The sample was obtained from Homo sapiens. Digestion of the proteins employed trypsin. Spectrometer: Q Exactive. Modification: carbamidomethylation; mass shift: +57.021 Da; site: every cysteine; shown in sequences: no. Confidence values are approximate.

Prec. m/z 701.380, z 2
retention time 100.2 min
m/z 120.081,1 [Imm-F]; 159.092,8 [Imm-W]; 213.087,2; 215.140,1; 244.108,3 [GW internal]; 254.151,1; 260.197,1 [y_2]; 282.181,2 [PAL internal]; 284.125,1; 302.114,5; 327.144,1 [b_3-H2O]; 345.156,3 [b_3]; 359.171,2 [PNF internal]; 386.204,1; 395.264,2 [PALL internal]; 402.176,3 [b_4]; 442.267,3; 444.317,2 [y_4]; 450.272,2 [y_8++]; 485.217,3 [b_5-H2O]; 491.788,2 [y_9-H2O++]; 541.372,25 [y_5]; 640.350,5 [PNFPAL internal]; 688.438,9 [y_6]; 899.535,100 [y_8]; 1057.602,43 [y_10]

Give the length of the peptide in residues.
13 residues.

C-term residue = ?
K = lysine.

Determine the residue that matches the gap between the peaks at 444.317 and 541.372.
Taking the difference yields 97.055, in agreement with proline (P), residue mass 97.053.

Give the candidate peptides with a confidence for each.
{"TGWGTPNFPALLK": "confident, 99%"}

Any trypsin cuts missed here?
Missed cleavages: none.

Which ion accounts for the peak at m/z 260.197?
The signal at m/z 260.197 corresponds to y_2, namely the last 2 residues (LK), charge 1+.

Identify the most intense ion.
m/z 899.535 is due to y_8, that is, the last 8 residues (PNFPALLK), charge 1+.

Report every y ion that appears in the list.
y2, y4, y5, y6, y8 and y10.